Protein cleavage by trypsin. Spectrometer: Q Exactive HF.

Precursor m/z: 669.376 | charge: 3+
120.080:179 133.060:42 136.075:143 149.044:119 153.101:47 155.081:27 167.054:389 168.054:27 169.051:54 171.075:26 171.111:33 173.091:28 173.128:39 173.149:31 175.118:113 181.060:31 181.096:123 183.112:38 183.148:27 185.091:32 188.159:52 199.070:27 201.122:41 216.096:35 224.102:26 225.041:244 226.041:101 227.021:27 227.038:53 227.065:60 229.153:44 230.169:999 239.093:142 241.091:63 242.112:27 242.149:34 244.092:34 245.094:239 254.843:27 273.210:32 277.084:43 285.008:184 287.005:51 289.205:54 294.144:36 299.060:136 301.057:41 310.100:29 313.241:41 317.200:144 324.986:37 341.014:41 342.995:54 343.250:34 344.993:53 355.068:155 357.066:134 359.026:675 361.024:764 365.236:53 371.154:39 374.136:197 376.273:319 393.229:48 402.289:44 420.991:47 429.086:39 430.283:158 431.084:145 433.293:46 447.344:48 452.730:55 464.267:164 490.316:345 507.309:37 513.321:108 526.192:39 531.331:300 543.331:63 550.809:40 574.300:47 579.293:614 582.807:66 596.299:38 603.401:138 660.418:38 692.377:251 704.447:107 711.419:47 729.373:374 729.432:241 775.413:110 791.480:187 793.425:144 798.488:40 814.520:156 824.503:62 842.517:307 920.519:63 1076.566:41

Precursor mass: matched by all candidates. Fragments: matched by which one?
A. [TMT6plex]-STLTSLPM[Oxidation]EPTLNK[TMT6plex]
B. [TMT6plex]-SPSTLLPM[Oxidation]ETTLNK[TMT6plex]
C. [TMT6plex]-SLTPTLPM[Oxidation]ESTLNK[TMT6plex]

C fits best.

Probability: 99%
Fragment assignments: 230.169 [tag ion]; 490.316 [y2]; 376.273 [y1]; 842.517 [b6]; 531.331 [b3]; 729.432 [b5]; 374.136 [int. PM[Oxidation]E]; 791.480 [y5]; 430.283 [b2]; 814.520 [a6]; 317.200 [b1]; 603.401 [y3]; 513.321 [b3-H2O]; 704.447 [y4]; 582.807 [y8^2+]; 920.519 [y6]; 824.503 [b6-H2O]; 289.205 [a1]; 711.419 [b5-H2O]; 574.300 [y8-NH3^2+]; 402.289 [a2]; 550.809 [y8-CH4SO^2+]